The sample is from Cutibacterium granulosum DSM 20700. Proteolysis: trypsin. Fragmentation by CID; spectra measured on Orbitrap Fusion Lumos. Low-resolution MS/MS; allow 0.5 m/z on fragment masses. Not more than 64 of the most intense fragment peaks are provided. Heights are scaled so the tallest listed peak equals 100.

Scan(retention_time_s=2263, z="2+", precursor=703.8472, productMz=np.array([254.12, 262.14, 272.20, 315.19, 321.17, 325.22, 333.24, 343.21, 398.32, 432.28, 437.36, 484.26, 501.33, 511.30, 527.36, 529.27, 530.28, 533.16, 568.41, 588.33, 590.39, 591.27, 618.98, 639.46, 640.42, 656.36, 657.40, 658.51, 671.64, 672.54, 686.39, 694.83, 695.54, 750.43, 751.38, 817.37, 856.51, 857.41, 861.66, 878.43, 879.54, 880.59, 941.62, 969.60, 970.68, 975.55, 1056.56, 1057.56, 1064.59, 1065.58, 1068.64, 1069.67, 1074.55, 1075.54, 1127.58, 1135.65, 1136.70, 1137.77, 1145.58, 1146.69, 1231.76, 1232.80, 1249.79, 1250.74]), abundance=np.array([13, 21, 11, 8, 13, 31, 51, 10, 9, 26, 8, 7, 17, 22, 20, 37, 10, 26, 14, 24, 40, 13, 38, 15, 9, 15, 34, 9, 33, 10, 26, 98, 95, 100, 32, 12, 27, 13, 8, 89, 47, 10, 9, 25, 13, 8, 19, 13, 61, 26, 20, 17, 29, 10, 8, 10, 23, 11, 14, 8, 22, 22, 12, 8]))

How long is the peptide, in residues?
It contains 13 residues.

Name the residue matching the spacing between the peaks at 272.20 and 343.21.
Gap 71.01: alanine (A), residue mass 71.04.

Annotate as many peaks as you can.
y2 at 262.14, y3 at 333.24, y4 at 432.28, y6 at 590.39, y7 at 750.43, y8 at 878.43, y9 at 1064.59, y10 at 1135.65, y10++ at 568.41, y11++ at 618.98, b3 at 272.20, b4 at 343.21, b5 at 529.27, b6 at 657.40, b7 at 817.37, b9 at 975.55, b10 at 1074.55, b11 at 1145.58, b3-H2O at 254.12, b4-H2O at 325.22, b5-H2O at 511.30, b6-H2O at 639.46, b8-H2O at 856.51, b10-H2O at 1056.56, b11-H2O at 1127.58, a5 at 501.33, precursor-H2O++ at 694.83, b5 isotope at 530.28, y6 isotope at 591.27, b6 isotope at 658.51, y7 isotope at 751.38, y8 isotope at 879.54, y9 isotope at 1065.58, b10 isotope at 1075.54, b11 isotope at 1146.69

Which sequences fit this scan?
GLTAWQC[Carbamidomethyl]GTVASR, confident

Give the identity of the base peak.
m/z 750.43, ion y7, the last 7 residues (CGTVASR), charge 1+.

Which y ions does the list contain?
y2, y3, y4, y6, y7, y8, y9, y10 and y11.

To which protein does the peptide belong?
Phosphoribosylformylglycinamidine cyclo-ligase (purM, U1FBQ0), residues 326 to 338.